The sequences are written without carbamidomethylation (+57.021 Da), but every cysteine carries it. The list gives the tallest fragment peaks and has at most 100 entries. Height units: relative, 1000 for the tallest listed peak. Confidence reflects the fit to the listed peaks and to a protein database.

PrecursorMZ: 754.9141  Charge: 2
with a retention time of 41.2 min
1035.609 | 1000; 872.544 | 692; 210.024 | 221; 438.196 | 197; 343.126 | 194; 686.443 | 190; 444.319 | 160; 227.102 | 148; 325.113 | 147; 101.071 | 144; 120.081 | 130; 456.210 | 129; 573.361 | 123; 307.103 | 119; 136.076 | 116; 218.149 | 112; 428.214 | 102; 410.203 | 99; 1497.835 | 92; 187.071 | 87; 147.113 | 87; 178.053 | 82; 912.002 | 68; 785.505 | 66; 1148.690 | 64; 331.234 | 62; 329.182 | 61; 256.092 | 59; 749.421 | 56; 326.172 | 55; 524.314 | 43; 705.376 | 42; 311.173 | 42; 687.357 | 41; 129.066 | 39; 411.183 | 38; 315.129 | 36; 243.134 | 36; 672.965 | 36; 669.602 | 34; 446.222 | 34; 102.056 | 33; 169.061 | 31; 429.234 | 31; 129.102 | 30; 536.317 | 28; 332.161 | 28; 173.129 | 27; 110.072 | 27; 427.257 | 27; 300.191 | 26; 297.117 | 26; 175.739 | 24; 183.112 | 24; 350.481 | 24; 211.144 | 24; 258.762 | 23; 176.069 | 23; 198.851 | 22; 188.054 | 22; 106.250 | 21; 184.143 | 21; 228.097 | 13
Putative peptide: EGSSLYSVIELLAK
P(correct): 0.99
Precursor mass error: +0.2 ppm
Explained intensity: 57%
Cleavages seen: 11 of 13
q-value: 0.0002
Protein's organism: Acanthamoeba castellanii
Residues whose order the peaks leave open: E1-G2
Ion assignments:
  147.113 y1
  218.149 y2
  331.234 y3
  444.319 y4
  573.361 y5
  686.443 y6
  785.505 y7
  872.544 y8
  1035.609 y9
  1148.690 y10
  187.071 b2
  129.102 y1-H2O
  169.061 b2-H2O
  256.092 b3-H2O
  343.126 b4-H2O
  456.210 b5-H2O
  102.056 a1
  243.134 internal IE
  300.191 internal SVI
  427.257 internal ELLA
  429.234 internal SVIE
  136.076 imm(Y)

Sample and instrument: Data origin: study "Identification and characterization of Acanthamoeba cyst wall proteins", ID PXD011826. The sample derives from Acanthamoeba castellanii str. Neff. Sample conditions: strain: Neff; material: purified mature cyst walls. The protein sample was treated with trypsin for digestion.